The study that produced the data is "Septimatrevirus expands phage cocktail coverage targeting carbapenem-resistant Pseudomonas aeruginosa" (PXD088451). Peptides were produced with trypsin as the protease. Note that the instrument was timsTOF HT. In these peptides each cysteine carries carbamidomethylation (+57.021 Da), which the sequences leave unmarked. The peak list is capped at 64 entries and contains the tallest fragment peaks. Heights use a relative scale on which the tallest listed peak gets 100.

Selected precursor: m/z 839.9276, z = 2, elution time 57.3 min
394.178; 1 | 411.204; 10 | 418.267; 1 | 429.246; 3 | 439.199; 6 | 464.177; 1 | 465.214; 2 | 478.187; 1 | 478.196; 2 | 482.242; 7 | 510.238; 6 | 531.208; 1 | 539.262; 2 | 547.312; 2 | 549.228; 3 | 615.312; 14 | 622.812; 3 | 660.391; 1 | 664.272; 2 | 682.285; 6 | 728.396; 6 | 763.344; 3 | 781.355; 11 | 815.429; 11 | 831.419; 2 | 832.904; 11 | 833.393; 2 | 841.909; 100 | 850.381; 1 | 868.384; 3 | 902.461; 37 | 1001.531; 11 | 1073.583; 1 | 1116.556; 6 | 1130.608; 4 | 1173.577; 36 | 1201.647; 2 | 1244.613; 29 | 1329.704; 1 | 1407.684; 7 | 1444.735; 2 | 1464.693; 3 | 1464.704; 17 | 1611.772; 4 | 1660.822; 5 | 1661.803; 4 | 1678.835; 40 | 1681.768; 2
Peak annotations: y4 418.267, y5 +E 547.312, y6 +L 660.391, y10 1073.583, y11 +G 1130.608, y12 +A 1201.647, y13 +Q 1329.704, y14 +D 1444.735, b4 478.196, b5 +A 549.228, p-17^2 831.419, p 1678.835
Call: YADQAGGNELLETGIK (highly likely)
Theoretical neutral mass: 1677.8210 Da | Mass error: +11.7 ppm | Bonds covered: 8 of 15 | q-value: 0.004 | Cleavage: one end was not made by the enzyme